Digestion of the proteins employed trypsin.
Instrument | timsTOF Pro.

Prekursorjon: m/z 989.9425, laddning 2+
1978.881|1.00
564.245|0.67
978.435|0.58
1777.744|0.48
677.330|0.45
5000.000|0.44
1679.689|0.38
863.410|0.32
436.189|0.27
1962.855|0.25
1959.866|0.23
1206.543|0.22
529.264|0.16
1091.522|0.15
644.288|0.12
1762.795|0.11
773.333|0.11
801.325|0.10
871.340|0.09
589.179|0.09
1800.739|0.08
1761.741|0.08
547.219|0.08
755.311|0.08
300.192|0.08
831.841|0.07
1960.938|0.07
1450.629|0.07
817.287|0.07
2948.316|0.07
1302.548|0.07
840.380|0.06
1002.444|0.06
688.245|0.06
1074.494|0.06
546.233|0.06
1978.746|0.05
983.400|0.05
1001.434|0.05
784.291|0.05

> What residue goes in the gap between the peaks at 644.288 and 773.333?
The spacing of 129.045 matches glutamate (E), whose residue mass is 129.043.

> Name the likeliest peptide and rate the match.
#1 SIVNDDEDIDWIQC(+57.02)EK: 0.99

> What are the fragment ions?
{"300.192": "b3", "436.189": "y3", "529.264": "b5", "546.233": "y4-H2O", "547.219": "y4-NH3", "564.245": "y4", "644.288": "b6", "677.330": "y5", "773.333": "b7", "831.841": "y13-NH3^2+", "863.410": "y6", "871.340": "b8-NH3", "978.435": "y7", "1001.434": "b9", "1002.444": "b9 M+1", "1074.494": "y8-NH3", "1091.522": "y8", "1206.543": "y9", "1302.548": "b11", "1450.629": "y11", "1679.689": "y13", "1761.741": "y14-NH3", "1978.881": "prec"}